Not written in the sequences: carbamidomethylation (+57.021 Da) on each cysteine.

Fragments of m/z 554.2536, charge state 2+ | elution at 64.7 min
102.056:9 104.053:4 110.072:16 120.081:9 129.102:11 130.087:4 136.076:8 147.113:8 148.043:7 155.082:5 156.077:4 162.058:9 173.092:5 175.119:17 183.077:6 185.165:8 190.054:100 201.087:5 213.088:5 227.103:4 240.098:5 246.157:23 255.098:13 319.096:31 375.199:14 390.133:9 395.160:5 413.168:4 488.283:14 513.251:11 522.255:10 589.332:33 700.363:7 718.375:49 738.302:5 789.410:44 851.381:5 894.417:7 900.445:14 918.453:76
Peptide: (ac)-M(ox)EAETLEAR 99%
Monoisotopic mass: 1106.4914 Da
Precursor error: +1.1 ppm
Matched intensity: 79%
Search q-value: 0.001
Taxon: Gallus gallus
Stretches of unproven order: none
Peak labels: {"175.119": "y(1)", "246.157": "y(2)", "375.199": "y(3)", "488.283": "y(4)", "589.332": "y(5)", "718.375": "y(6)", "789.410": "y(7)", "918.453": "y(8)", "190.054": "b(1)", "319.096": "b(2)", "390.133": "b(3)", "700.363": "y(6)-H2O", "900.445": "y(8)-H2O", "255.098": "b(2)-CH4SO", "162.058": "a(1)", "522.255": "parent-CH4SO++", "173.092": "internal EA-CO", "183.077": "internal EA-H2O", "201.087": "internal EA", "102.056": "immonium E", "104.053": "immonium M"}

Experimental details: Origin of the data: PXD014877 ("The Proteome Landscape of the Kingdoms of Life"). Recorded for this sample: organism: Gallus gallus; fraction: high-pH fraction 7. The digest was prepared with trypsin. Fragment spectra were generated by HCD and measured on Q Exactive.